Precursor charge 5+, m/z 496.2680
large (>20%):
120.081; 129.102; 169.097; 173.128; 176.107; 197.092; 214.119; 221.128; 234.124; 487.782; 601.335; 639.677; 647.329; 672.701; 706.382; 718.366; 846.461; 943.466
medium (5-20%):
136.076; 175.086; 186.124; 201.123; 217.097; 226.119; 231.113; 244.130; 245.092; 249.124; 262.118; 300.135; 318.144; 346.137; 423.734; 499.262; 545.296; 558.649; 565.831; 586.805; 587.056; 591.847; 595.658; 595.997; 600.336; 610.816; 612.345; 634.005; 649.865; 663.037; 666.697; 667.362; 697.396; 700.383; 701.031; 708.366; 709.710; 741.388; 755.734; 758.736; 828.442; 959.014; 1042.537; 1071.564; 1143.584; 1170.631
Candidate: VNFTVDQIRAIMDKKANIRNM [99%]
Mods: none; Formula: C106H181N33O31S2; Monoisotopic mass: 2476.3043 Da; Mass error: -0.3 ppm; Backbone bonds with an ion: 13 of 20; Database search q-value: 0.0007; Protein match: Elongation factor 2 (EEF2, P13639); Protein positions: 2-22; Species: Homo sapiens; Order not shown by the fragments: V1-N2, I8-A10, N17-M21
Peak labels: y5 647.329; y6 718.366; y7 846.461; y7^2+ 423.734; y8^2+ 487.782; y9^2+ 545.296; y10^2+ 610.816; y11^2+ 667.362; y14^3+ 558.649; y15^3+ 601.335; y16^2+ 959.014; y16^3+ 639.677; y17^3+ 672.701; y18^3+ 706.382; b2 214.119; y9-H2O 1071.564; b2-NH3 197.092; a2 186.124; internal TV-CO 173.128; internal TV 201.123; internal FT-CO 221.128; internal FT-H2O 231.113; internal NF-CO 234.124; internal DK 244.130; internal FT 249.124; internal NF 262.118; imm. F 120.081

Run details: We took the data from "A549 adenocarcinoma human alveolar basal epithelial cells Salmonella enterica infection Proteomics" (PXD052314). Species in the dataset: Escherichia coli and Homo sapiens. The sample: strain: A549; material: cells. Undigested sample; no protease applied. Instrument: Orbitrap Exploris 480; fragmentation: HCD.